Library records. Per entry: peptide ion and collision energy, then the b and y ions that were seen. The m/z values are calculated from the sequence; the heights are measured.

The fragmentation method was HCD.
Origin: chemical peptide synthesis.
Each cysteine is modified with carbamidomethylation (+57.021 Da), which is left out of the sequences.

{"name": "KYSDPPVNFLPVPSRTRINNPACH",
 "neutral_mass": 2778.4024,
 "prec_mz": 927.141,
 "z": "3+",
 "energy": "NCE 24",
 "peakList": [[156.0768, 63, "y1+"], [292.1656, 66, "b2+"], [316.1074, 11, "y2+"], [379.1976, 25, "b3+"], [484.1973, 12, "y4+"], [494.2245, 728, "b4+"], [591.2773, 12, "b5+"], [711.8546, 11, "y12++"], [809.9152, 32, "y14++"], [866.4572, 11, "y15++"], [939.9914, 27, "y16++"], [997.0129, 25, "y17++"], [1046.5471, 11, "y18++"], [1095.0735, 52, "y19++"], [1143.5999, 999, "y20++"], [1201.1133, 30, "y21++"], [1244.6293, 93, "y22++"], [1326.1610, 68, "y23++"]]}

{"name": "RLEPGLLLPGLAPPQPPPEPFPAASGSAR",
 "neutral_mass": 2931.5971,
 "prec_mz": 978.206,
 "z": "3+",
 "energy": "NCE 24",
 "peakList": [[175.1190, 3, "y1+"], [358.6879, 4, "y8++"], [390.2423, 3, "b7++"], [399.2350, 19, "b3+"], [446.7844, 11, "b8++"], [477.2416, 9, "y5+"], [480.7485, 10, "y10++"], [523.8215, 8, "b10++"], [548.2787, 3, "y6+"], [580.3635, 24, "b11++"], [593.7962, 18, "y12++"], [615.8821, 40, "b12++"], [642.3226, 86, "y13++"], [664.4084, 17, "b13++"], [666.3933, 7, "b6+"], [690.8489, 999, "y14++"], [712.9348, 4, "b14++"], [716.3686, 23, "y8+"], [754.8782, 7, "y15++"], [776.9641, 37, "b15++"], [779.4774, 26, "b7+"], [803.4046, 9, "y16++"], [825.4905, 47, "b16++"], [851.9310, 815, "y17++"], [874.0169, 9, "b17++"], [887.4496, 27, "y18++"], [892.5615, 140, "b8+"], [960.4897, 41, "y10+"], [987.0646, 4, "b19++"], [1021.0287, 67, "y21++"], [1046.6357, 15, "b10+"], [1077.5708, 8, "y22++"], [1089.5323, 3, "y11+"], [1159.7197, 35, "b11+"], [1186.5851, 30, "y12+"], [1230.7568, 415, "b12+"], [1267.6919, 4, "y26++"], [1283.6378, 67, "y13+"], [1327.8097, 7, "b13+"], [1380.6907, 149, "y14+"], [1508.7493, 6, "y15+"], [1552.9210, 230, "b15+"], [1605.8020, 25, "y16+"], [1702.8547, 21, "y17+"]]}

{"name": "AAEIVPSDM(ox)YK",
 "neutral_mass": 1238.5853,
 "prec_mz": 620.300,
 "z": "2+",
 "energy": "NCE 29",
 "peakList": [[143.0815, 184, "b2+"], [147.1128, 4, "y1+"], [272.1241, 458, "b3+"], [310.1761, 4, "y2+"], [378.6653, 82, "y6++"], [385.2082, 289, "b4+"], [428.1995, 14, "y7++"], [457.2115, 28, "y3+"], [484.2766, 68, "b5+"], [572.2385, 18, "y4+"], [659.2705, 31, "y5+"], [756.3232, 999, "y6+"], [855.3917, 288, "y7+"], [968.4758, 89, "y8+"], [1097.5183, 24, "y9+"]]}